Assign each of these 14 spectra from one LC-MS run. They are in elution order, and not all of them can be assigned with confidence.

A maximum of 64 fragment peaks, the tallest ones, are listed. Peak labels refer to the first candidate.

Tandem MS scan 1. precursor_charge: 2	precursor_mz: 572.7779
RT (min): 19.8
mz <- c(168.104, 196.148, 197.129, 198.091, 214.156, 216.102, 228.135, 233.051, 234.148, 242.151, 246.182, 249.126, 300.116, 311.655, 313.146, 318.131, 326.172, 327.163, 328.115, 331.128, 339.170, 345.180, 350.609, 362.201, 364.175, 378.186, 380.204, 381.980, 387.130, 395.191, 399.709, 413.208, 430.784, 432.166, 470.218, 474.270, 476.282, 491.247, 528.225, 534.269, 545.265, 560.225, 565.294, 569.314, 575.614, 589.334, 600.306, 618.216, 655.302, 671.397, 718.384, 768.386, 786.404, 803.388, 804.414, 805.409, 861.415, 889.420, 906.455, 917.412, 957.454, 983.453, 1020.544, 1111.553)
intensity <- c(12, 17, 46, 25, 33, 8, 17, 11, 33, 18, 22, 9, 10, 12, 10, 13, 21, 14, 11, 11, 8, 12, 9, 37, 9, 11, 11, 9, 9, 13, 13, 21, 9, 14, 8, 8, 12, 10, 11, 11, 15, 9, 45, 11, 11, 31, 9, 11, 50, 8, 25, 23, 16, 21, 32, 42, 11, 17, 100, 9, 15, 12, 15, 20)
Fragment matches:
mz,ion
228.14,b3+
803.39,y7+
917.41,y8+
Leading candidate: GGLNPEATEEK
How sure: doubtful, 30%
Alternative assignments: none close
Measured neutral mass: 1143.541 Da

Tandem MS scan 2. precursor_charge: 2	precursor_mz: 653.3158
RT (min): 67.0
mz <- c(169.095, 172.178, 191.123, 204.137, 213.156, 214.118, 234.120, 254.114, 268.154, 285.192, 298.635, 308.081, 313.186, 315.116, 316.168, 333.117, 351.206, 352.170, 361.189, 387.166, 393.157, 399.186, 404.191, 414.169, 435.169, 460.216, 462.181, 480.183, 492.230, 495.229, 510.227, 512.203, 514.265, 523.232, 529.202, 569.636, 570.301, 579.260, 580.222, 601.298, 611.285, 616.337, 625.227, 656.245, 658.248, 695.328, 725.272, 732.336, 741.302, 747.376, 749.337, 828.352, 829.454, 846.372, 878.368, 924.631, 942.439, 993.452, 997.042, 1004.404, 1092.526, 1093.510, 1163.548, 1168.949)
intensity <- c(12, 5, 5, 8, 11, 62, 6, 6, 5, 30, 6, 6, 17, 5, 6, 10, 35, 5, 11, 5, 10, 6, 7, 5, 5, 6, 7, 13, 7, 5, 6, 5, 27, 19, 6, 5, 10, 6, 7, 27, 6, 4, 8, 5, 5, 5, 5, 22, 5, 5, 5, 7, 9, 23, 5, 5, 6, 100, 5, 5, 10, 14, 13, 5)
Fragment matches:
mz,ion
204.14,y2+
214.12,b3+
285.19,a4+
313.19,b4+
351.21,y3+
361.19,int. VFN
393.16,int. FNM
492.23,int. VFNM
514.27,y4+
601.30,y5+
732.34,y6+
846.37,y7+
993.45,y8+
1092.53,y9+
1163.55,y10+
Leading candidate: AAAVFNMSYFGK
How sure: confident, 99%
Alternative assignments: none close
Calculated monoisotopic mass: 1304.6223 Da; Share of listed intensity explained: 56%; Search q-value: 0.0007; Source protein: Sarcosine dehydrogenase, mitochondrial (Sardh, Q64380); Measured neutral mass: 1304.617 Da; Peptide ends: one end was not made by the enzyme

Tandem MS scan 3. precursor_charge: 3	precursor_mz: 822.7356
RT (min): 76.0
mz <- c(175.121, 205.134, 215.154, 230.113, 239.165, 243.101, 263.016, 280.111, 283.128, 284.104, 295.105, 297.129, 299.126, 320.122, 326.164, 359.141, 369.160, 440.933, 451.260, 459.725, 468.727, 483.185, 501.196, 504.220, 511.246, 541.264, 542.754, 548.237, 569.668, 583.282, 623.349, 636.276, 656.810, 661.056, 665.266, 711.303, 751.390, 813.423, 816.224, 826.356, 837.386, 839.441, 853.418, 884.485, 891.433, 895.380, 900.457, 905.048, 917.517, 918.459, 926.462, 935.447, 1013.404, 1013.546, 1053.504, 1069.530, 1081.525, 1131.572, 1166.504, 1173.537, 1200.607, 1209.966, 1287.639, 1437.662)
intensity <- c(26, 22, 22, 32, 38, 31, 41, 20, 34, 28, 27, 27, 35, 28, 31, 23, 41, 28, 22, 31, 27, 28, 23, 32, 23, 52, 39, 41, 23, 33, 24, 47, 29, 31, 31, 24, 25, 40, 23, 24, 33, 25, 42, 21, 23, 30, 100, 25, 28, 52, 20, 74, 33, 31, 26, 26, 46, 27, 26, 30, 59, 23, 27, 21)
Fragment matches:
mz,ion
175.12,y1+
451.26,b4+
468.73,b9-NH3++
541.26,b10++
813.42,y6+
900.46,y7+
935.45,b9-H2O+
1013.55,y8+
1081.53,b10+
Leading candidate: VTLHDQGTTQWADLSSQFYLR
How sure: fairly confident, 90%
Alternative assignments: none close
Calculated monoisotopic mass: 2465.1975 Da; Share of listed intensity explained: 20%; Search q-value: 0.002; Source protein: Ubiquitin-like modifier-activating enzyme 1 (Uba1, Q5U300); Measured neutral mass: 2465.185 Da; Peptide ends: one end was not made by the enzyme

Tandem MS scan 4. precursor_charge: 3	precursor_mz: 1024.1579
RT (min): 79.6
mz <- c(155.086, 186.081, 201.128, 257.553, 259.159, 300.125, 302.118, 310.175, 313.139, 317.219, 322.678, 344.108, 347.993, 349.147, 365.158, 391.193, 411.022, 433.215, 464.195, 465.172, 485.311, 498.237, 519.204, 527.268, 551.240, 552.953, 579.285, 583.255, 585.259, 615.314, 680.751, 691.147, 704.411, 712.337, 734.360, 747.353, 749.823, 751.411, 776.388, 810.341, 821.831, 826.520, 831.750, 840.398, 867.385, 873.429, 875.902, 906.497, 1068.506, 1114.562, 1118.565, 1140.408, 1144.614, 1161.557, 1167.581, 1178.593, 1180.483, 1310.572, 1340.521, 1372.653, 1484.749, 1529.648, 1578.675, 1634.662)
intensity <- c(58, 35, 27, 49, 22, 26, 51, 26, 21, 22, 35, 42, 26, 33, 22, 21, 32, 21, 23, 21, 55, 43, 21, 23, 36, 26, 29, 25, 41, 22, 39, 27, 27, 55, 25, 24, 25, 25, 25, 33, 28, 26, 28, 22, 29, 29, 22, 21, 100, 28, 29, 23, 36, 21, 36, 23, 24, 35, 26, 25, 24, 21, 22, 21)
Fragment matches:
mz,ion
310.18,y2+
712.34,b7+
734.36,y14-NH3++
840.40,b9+
1068.51,b11+
1167.58,b12+
1372.65,b28-NH3++
Leading candidate: FGHPSSVAGEVVFNTGLGGYSEALTDPAYK
How sure: tentative, 60%
Alternative assignments: none close
Measured neutral mass: 3069.452 Da

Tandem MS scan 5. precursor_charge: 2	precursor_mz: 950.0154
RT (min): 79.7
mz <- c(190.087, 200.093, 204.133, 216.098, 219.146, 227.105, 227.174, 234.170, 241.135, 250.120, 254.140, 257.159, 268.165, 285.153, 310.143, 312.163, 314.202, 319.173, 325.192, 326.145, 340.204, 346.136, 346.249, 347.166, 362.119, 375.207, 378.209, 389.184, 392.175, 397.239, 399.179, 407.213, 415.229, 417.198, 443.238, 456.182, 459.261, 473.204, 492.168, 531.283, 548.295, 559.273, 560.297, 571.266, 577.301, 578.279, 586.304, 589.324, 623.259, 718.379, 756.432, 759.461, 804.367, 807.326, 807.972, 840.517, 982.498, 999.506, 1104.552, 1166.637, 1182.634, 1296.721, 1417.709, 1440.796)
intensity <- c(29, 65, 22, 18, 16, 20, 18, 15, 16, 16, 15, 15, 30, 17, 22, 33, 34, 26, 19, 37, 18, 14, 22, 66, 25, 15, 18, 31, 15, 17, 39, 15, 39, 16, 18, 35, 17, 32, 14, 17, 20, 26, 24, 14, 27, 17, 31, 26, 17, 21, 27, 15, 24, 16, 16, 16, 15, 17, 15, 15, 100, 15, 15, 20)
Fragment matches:
mz,ion
319.17,a3+
347.17,b3+
459.26,y4+
586.30,b6-H2O+
756.43,y7+
1182.63,y11+
Leading candidate: AQFLSGIPETVPLSAVNR
How sure: doubtful, 30%
Alternative assignments: none close
Measured neutral mass: 1898.016 Da

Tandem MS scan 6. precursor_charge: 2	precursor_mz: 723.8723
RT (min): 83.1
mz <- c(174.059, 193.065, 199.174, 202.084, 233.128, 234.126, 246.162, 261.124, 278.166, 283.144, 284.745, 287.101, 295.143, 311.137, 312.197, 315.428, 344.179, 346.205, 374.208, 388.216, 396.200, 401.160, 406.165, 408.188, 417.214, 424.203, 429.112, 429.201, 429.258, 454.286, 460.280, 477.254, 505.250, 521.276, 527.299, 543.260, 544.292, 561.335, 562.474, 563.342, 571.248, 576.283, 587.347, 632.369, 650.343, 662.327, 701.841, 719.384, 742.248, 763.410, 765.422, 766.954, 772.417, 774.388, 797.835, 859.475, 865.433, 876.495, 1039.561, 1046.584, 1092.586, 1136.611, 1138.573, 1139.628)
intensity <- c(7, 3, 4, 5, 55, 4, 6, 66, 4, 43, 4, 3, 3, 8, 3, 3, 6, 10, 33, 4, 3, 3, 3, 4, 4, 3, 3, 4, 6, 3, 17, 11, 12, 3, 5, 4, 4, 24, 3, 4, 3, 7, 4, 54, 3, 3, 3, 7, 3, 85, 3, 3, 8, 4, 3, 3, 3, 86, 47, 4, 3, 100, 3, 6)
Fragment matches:
mz,ion
233.13,int. PY-CO
261.12,int. PY
283.14,a2+
311.14,b2+
374.21,int. PYL
408.19,b3+
417.21,int. LMAT
460.28,y4+
521.28,int. FPYL
543.26,a4+
561.34,y5+
571.25,b4+
576.28,int. PYLMA
632.37,y6+
763.41,y7+
859.48,y8-NH3+
876.50,y8+
1039.56,y9+
1136.61,y10+
Leading candidate: YFPYLMATLTAR
How sure: confident, 99%
Alternative assignments: none close
Calculated monoisotopic mass: 1445.7377 Da; Share of listed intensity explained: 77%; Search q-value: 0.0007; Source protein: Thiol S-methyltransferase TMT1B (Tmt1b, Q562C4); Measured neutral mass: 1445.730 Da; Peptide ends: one end was not made by the enzyme

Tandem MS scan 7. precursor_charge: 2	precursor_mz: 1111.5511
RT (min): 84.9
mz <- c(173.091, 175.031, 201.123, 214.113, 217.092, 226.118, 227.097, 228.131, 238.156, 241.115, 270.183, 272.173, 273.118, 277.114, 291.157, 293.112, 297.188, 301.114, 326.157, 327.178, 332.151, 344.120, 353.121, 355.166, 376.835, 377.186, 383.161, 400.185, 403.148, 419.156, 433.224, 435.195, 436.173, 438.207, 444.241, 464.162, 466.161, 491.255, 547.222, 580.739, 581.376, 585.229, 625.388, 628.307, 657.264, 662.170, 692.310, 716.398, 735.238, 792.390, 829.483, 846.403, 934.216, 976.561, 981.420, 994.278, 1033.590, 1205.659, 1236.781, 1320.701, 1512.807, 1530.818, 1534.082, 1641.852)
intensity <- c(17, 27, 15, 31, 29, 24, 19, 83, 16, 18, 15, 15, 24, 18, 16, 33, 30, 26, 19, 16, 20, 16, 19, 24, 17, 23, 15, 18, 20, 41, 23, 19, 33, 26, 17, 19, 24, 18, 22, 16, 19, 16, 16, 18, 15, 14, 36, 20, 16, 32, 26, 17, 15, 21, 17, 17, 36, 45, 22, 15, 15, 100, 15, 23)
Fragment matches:
mz,ion
228.13,b2+
301.11,int. QGD
383.16,b4-NH3+
400.19,b4+
716.40,y6+
829.48,y7+
976.56,y8+
1033.59,y9+
1205.66,y11+
1320.70,y12+
1512.81,y14-H2O+
1530.82,y14+
1641.85,y15-H2O+
Leading candidate: VQGDYEPIDATGFININSLR
How sure: fairly confident, 90%
Alternative assignments: none close
Calculated monoisotopic mass: 2221.1015 Da; Share of listed intensity explained: 29%; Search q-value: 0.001; Source protein: Argininosuccinate synthase (Ass1, P09034); Measured neutral mass: 2221.088 Da; Peptide ends: one end was not made by the enzyme

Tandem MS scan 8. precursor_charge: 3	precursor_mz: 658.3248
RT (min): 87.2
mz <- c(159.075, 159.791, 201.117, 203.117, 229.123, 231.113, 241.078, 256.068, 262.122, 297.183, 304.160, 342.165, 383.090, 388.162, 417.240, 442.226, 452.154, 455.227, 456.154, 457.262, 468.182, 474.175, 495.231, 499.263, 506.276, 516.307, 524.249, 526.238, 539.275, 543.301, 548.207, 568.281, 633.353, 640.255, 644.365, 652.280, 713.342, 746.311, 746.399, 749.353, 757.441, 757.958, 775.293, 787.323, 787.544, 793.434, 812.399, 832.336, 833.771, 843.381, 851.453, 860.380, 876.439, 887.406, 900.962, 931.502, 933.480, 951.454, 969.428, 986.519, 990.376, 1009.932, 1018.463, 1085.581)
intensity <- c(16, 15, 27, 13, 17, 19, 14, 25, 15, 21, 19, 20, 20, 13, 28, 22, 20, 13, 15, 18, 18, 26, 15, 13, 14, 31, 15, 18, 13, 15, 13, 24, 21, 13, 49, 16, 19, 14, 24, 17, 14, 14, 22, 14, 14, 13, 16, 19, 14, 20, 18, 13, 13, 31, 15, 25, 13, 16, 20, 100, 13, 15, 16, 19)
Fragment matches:
mz,ion
203.12,a2+
231.11,b2+
304.16,y2+
417.24,y3+
516.31,y4+
644.37,y5+
757.44,y6+
775.29,b7+
986.52,y9+
1085.58,y10+
Leading candidate: VMEGGDWLVGGDLQVLER
How sure: fairly confident, 90%
Alternative assignments: none close
Calculated monoisotopic mass: 1971.9724 Da; Share of listed intensity explained: 25%; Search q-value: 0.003; Measured neutral mass: 1971.953 Da; Peptide ends: one end was not made by the enzyme

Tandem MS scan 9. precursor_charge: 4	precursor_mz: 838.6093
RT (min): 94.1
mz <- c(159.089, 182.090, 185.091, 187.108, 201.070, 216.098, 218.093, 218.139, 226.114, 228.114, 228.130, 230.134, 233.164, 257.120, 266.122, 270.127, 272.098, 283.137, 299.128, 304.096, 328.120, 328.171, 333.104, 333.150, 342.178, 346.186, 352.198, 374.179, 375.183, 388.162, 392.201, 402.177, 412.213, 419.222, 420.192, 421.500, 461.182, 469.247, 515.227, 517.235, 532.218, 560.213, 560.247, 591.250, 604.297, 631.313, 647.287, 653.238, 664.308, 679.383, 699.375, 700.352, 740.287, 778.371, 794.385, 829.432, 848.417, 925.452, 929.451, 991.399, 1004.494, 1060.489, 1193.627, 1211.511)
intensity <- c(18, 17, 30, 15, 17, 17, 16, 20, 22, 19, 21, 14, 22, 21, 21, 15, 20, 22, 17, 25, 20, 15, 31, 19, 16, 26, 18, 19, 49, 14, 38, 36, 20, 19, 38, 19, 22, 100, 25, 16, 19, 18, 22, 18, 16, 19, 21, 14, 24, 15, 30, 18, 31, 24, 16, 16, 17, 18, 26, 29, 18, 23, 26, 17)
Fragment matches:
mz,ion
159.09,Imm-W
182.09,b2-H2O+
187.11,y2-NH3+
257.12,b3+
304.10,int. MN(+0.98)G
352.20,int. TIH
402.18,b4-H2O+
420.19,b4+
469.25,y4+
517.24,b5+
647.29,b6-NH3+
664.31,b6+
929.45,y8+
991.40,b9-H2O+
1060.49,y9+
Leading candidate: QAGYPFTEDMN(+0.98)GFQQEGFGWMDMTIHQGK
How sure: tentative, 55%
Alternative assignments: QAGYPFTEDMNGFQQEGFGWMDMTIHQGK picked at isotope +1 - doubtful, 25%
A deamidated peptide is hard to tell from a heavier isotope of the unmodified one.
Measured neutral mass: 3350.408 Da

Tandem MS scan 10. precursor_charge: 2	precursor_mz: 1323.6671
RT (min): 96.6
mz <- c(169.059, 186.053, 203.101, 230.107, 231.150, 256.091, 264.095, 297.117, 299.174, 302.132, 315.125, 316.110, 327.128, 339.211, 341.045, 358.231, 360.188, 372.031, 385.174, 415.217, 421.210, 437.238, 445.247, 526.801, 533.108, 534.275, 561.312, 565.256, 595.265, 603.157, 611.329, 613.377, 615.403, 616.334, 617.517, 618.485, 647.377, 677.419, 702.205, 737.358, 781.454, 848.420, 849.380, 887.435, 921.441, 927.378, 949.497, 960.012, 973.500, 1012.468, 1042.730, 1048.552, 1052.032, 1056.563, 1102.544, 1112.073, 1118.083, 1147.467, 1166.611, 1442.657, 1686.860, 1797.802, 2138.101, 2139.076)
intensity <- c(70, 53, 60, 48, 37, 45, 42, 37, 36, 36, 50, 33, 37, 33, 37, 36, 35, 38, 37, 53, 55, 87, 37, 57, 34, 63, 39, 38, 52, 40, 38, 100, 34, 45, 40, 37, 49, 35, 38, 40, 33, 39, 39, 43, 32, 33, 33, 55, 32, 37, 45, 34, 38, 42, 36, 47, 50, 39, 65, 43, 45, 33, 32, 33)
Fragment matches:
mz,ion
169.06,b2-NH3+
297.12,b3-H2O+
315.13,b3+
848.42,b8+
1118.08,y19++
1166.61,y20++
2138.10,y18+
Leading candidate: NAEPPPELLTESYITPNPIFFTR
How sure: tentative, 55%
Alternative assignments: none close
Measured neutral mass: 2645.320 Da

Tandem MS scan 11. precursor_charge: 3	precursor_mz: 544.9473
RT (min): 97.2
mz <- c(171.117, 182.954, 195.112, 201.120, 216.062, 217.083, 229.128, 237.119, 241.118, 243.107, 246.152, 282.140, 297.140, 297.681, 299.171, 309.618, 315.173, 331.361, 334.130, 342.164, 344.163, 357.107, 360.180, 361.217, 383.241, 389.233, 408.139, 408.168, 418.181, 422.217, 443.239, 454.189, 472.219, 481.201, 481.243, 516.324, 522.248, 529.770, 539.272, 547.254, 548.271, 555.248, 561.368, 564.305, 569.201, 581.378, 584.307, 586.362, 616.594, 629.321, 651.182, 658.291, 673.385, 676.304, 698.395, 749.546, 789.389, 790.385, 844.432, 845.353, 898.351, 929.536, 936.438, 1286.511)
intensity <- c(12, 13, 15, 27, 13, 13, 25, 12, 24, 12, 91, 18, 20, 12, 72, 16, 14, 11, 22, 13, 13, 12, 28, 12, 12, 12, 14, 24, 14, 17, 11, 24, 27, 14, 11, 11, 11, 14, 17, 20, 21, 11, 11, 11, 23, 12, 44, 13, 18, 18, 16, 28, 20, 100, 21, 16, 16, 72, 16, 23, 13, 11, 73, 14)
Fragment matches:
mz,ion
229.13,y2-NH3+
246.15,y2+
299.17,int. LGQ
344.16,y3-NH3+
454.19,b5-NH3+
539.27,precursor-NH3+++
547.25,y4+
584.31,b6+
658.29,y5-H2O+
676.30,y5+
789.39,y6+
Leading candidate: GDLGQLIFLEWDAR
How sure: fairly confident, 85%
Alternative assignments: none close
Calculated monoisotopic mass: 1631.8308 Da; Share of listed intensity explained: 32%; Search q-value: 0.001; Source protein: NADH dehydrogenase [ubiquinone] 1 alpha subcomplex subunit 9, mitochondrial (Ndufa9, Q5BK63); Measured neutral mass: 1631.820 Da; Peptide ends: one end was not made by the enzyme

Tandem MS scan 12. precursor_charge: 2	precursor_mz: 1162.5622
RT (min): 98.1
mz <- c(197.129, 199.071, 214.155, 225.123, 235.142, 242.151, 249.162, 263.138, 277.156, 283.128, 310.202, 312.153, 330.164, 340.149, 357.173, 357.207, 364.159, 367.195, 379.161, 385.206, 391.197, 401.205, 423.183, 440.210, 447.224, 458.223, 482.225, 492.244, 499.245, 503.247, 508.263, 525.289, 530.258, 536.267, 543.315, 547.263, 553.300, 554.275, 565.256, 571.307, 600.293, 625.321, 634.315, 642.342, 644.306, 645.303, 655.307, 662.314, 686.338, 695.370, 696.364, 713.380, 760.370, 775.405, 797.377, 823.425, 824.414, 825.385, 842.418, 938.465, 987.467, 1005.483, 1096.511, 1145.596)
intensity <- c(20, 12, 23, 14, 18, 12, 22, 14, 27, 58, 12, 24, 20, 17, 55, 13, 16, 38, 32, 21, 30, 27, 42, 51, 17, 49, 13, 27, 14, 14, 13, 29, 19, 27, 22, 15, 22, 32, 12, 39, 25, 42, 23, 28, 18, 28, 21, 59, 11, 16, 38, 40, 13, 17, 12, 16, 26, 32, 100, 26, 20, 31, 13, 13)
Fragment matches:
mz,ion
214.16,a2+
225.12,b2-NH3+
235.14,int. YV-CO
242.15,b2+
263.14,int. YV
277.16,int. YL
283.13,y2+
312.15,int. IDT-H2O
330.16,int. IDT
340.15,b3-NH3+
357.17,b3+
379.16,int. TNY
385.21,int. LAAE
391.20,int. NYL
401.21,int. DTLA
440.21,b4-H2O+
447.22,int. YPSV
458.22,b4+
492.24,int. TNYL
543.32,a5+
553.30,b5-H2O+
554.28,b5-NH3+
571.31,b5+
625.32,b6-NH3+
642.34,b6+
662.31,int. PSVTNY
695.37,b7-H2O+
696.36,b7-NH3+
713.38,b7+
824.41,b8-H2O+
825.39,b8-NH3+
842.42,b8+
987.47,b9-H2O+
1005.48,b9+
Leading candidate: QIDTLAAEYPSVTNYLYVTY
How sure: fairly confident, 90%
Alternative assignments: none close
Calculated monoisotopic mass: 2323.1260 Da; Share of listed intensity explained: 66%; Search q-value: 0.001; Source protein: Carbamoyl-phosphate synthase [ammonia], mitochondrial (Cps1, P07756); Measured neutral mass: 2323.110 Da; Peptide ends: one end was not made by the enzyme

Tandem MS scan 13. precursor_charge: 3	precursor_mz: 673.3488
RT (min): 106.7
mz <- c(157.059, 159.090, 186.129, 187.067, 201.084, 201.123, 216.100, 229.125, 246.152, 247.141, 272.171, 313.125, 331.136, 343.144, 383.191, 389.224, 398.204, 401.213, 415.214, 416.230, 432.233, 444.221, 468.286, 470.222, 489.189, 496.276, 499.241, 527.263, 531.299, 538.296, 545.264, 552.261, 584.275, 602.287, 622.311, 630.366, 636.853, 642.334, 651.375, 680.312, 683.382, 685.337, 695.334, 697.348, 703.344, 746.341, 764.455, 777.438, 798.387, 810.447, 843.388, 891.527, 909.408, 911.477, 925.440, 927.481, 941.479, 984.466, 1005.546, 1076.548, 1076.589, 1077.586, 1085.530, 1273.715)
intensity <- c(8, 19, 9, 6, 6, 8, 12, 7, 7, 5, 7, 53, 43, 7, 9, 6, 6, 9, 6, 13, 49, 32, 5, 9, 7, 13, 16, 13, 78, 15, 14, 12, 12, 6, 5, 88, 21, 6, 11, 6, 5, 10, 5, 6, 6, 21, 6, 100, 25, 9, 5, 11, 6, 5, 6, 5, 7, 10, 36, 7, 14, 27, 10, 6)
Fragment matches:
mz,ion
159.09,Imm-W
229.13,y2-NH3+
246.15,y2+
247.14,int. FV
313.13,b2-H2O+
331.14,b2+
383.19,int. PVAD
389.22,y6++
401.21,int. WIT
415.21,y3-NH3+
416.23,a3+
432.23,y3+
444.22,b3+
496.28,int. PVADL
527.26,b4-H2O+
531.30,y4+
545.26,b4+
630.37,y5+
636.85,y11++
746.34,b6+
777.44,y6+
843.39,b7+
925.44,b8-NH3+
1005.55,y8+
1076.59,y9+
Leading candidate: (+43.01)-TWITNSPVADLFVVWAR
How sure: fairly confident, 90%
Alternative assignments: none close
Calculated monoisotopic mass: 2017.0421 Da; Share of listed intensity explained: 66%; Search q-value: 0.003; Source protein: Glutaryl-CoA dehydrogenase, mitochondrial (Gcdh, A6IY64); Measured neutral mass: 2017.025 Da

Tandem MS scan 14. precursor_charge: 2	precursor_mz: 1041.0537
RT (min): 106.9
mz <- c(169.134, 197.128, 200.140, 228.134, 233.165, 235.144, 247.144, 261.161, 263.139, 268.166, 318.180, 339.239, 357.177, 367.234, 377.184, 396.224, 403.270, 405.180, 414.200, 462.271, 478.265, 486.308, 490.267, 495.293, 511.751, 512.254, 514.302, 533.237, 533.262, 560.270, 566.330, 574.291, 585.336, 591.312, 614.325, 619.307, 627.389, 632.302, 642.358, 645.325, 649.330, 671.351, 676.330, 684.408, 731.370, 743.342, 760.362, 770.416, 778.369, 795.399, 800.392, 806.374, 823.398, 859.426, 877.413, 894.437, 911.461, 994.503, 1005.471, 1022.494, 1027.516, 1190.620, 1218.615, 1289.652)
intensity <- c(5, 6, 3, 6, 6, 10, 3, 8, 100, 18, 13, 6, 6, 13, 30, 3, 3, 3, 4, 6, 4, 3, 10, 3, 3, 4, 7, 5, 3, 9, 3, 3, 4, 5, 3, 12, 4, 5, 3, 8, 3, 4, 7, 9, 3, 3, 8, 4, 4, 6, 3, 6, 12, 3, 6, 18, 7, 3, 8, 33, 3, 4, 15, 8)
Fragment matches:
mz,ion
169.13,int. PV-CO
197.13,int. PV
200.14,int. NL-CO
228.13,int. NL
233.17,int. FL-CO
235.14,a2+
247.14,int. VF
261.16,int. FL
263.14,b2+
268.17,int. PVA
318.18,int. AVF
357.18,int. NLE
367.23,int. PVAV
377.18,b3+
396.22,int. AQPV
405.18,int. EGFA
414.20,int. NLEG
462.27,a4+
490.27,b4+
514.30,int. PVAVF
591.31,a5+
619.31,b5+
627.39,int. PVAVFL
676.33,b6+
795.40,a7+
806.37,b7-NH3+
823.40,b7+
877.41,b8-NH3+
894.44,b8+
994.50,a9+
1005.47,b9-NH3+
1022.49,b9+
1190.62,a11+
1218.62,b11+
1289.65,b12+
Leading candidate: YVNLEGFAQPVAVFLGIPF
How sure: confident, 99%
Alternative assignments: none close
Calculated monoisotopic mass: 2080.1033 Da; Share of listed intensity explained: 76%; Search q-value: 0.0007; Measured neutral mass: 2080.093 Da; Peptide ends: one end was not made by the enzyme

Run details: Organism: Rattus norvegicus. The study asks how donor age affects liver graft quality during normothermic ex vivo machine perfusion. Livers from 3- and 12-month-old rats were either perfused for 6 hours at 37 °C or kept in static cold storage as reference (6 per group). Liver tissue and bile after perfusion were analysed by label-free proteomics. Liver tissue homogenized and lyophilized; bile after 6 h perfusion; FASP digestion and desalting; nanoHPLC (UltiMate 3000) coupled to ESI-QTOF Impact II; ProteinScape label-free quantification, emPAI for bile. Sample details: strain: Sprague-Dawley; material: liver tissue. The digesting enzyme was trypsin. Source instrument: impact II.